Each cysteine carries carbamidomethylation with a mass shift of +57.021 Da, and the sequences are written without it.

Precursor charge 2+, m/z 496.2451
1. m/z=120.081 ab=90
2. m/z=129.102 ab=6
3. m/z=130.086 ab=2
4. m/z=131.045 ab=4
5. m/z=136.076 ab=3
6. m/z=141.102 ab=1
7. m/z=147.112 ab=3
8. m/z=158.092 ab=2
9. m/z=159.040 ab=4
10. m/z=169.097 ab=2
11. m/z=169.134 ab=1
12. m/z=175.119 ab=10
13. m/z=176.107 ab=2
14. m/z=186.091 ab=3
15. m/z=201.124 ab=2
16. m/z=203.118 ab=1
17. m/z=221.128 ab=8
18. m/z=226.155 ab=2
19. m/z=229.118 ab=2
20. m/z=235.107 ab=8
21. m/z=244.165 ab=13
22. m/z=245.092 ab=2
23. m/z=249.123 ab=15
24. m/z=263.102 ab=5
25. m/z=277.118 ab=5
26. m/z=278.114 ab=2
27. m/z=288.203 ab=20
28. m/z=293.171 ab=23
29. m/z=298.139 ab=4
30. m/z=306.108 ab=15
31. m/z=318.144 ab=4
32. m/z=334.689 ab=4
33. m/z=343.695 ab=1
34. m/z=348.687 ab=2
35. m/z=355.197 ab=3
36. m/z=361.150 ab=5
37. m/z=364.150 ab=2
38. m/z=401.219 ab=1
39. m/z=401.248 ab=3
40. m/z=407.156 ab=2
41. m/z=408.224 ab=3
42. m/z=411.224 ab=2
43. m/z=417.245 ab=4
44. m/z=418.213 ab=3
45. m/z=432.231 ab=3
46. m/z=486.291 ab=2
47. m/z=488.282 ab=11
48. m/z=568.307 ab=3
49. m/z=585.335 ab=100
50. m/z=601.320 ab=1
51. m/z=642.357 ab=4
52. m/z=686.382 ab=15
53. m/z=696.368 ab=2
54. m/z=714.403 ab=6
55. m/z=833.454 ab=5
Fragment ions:
m/z 175.119: y1 +R
m/z 288.203: y2 +L
m/z 417.245: y3 +E
m/z 488.282: y4 +A
m/z 585.335: y5 +P
m/z 293.171: y5^2+
m/z 686.382: y6 +T
m/z 343.695: y6^2+
m/z 833.454: y7 +F
m/z 159.040: b1 +[+43.0058]-D
m/z 306.108: b2 +F
m/z 407.156: b3 +T
m/z 158.092: y1-NH3
m/z 568.307: y5-NH3
m/z 334.689: y6-H2O^2+
m/z 408.224: y7-H2O^2+
m/z 131.045: a1
m/z 278.114: a2
m/z 141.102: int PA-CO
m/z 169.097: int PA
m/z 221.128: int FT-CO
m/z 249.123: int FT
m/z 298.139: int PAE
m/z 411.224: int PAEL
m/z 120.081: immonium F
Proposed peptides:
1) [+43.0058]-DFTPAELR (85%)
Mods: carbamylation on the N-terminus; Precursor error: -1.4 ppm; Bond coverage: 7 of 7; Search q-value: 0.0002; Source protein: Membrane-associated progesterone receptor component 1 (PGRMC1, O00264); Residues: 72-79; Neutral mass: 990.476 Da

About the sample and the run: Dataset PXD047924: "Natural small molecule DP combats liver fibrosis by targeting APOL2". The sample material stems from Homo sapiens. Sample details: strain: LX-2; material: hepatic stellate cells (live-cell labeling); comparison: 20 µM DP-PT probe versus 20 µM DP-PT probe plus 100 µM DP. Protease: trypsin. Fragmentation by HCD; spectra measured on Q Exactive.